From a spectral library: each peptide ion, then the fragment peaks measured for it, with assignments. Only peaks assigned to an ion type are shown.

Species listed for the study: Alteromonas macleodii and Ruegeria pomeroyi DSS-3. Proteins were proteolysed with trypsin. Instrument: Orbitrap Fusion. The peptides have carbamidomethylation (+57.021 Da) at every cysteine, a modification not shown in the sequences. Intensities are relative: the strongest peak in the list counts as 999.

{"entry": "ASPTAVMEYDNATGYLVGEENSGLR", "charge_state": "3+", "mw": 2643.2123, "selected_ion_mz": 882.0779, "mass_to_charge": [159.0761, 171.1123, 175.1189, 185.1637, 187.0709, 199.1071, 213.1594, 252.1335, 270.1440, 286.1393, 345.2237, 357.1748, 410.2029, 428.2145, 432.2603, 500.2493, 509.2747, 527.2826, 546.2991, 629.2939, 675.3381, 787.3605, 804.3794, 843.3908, 861.4044, 960.4759, 1073.5516, 1293.6542, 1391.6014, 1408.6145], "int": [70, 87, 215, 33, 90, 35, 32, 73, 61, 41, 36, 33, 77, 75, 30, 34, 59, 131, 107, 39, 152, 31, 130, 73, 999, 475, 157, 121, 35, 65], "ann": ["b2", "AV internal", "y1", "LV-CO internal", "GE internal", "PT internal", "LV internal", "PTA-H2O internal", "PTA internal", "SPT internal", "y3", "b4", "b5-H2O", "b5", "y4", "PTAVM internal", "b6-H2O", "b6", "y5", "PTAVME internal", "y6", "b8", "y7", "y8-H2O", "y8", "y9", "y10", "y12", "b14-NH3", "b14"]}
Chance of being right: 99%

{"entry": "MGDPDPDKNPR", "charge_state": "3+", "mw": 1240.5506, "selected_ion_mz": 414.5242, "mass_to_charge": [158.0927, 161.0748, 173.0561, 175.1195, 185.0926, 189.0698, 213.0876, 244.1304, 249.1455, 255.1458, 257.6591, 272.1725, 304.0969, 315.1733, 328.1149, 341.1832, 354.6941, 363.6991, 369.1885, 385.1350, 386.2156, 421.2135, 425.1678, 455.2263, 460.7347, 469.7399, 497.2876, 514.3114, 516.1777, 527.2529, 555.7642, 611.3246, 612.3155, 629.3384, 708.3803, 709.3671, 726.3912, 841.4179, 938.4700], "int": [14, 33, 30, 78, 291, 64, 749, 16, 18, 43, 31, 188, 114, 27, 69, 42, 53, 999, 49, 23, 154, 111, 32, 49, 31, 615, 14, 444, 27, 30, 116, 13, 25, 286, 15, 35, 885, 115, 44], "ann": ["y1-NH3", "a2", "GD internal", "y1", "DP-CO internal", "b2", "DP internal", "DK internal", "y4-NH3^2", "y2-NH3", "y4^2", "y2", "b3", "y5^2", "DPD internal", "PDK internal", "y6-H2O^2", "y6^2", "y3-NH3", "GDPD internal", "y3", "y7^2", "DPDP internal", "PDKN internal", "y8-H2O^2", "y8^2", "y4-NH3", "y4", "b5", "y9^2", "y10^2", "y5-H2O", "y5-NH3", "y5", "y6-H2O", "y6-NH3", "y6", "y7", "y8"]}
Chance of being right: 99%

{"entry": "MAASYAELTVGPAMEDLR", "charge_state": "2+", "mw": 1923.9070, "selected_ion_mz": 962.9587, "mass_to_charge": [175.0900, 175.1190, 183.1129, 201.0872, 201.1236, 203.0847, 212.1034, 230.1152, 251.1022, 274.1223, 288.2025, 304.1306, 322.1409, 343.1412, 361.1544, 364.1482, 403.2322, 506.2075, 524.2189, 831.4043, 871.4037, 888.4224, 920.4116, 987.4957, 1088.5393, 1201.6246, 1312.6678, 1330.6669, 1401.6979, 1564.7595], "int": [66, 216, 26, 32, 63, 158, 54, 28, 57, 136, 568, 56, 101, 101, 74, 30, 89, 81, 35, 353, 68, 999, 56, 381, 612, 306, 68, 290, 276, 117], "ann": ["a2", "y1", "TV-H2O internal", "AE internal", "TV internal", "b2", "AAS-H2O internal", "AAS internal", "SY internal", "b3", "y2", "ASY-H2O internal", "ASY internal", "b4-H2O", "b4", "YAE internal", "y3", "b5-H2O", "b5", "y7", "y8-NH3", "y8", "b9-H2O", "y9", "y10", "y11", "y12-H2O", "y12", "y13", "y14"]}
Chance of being right: 99%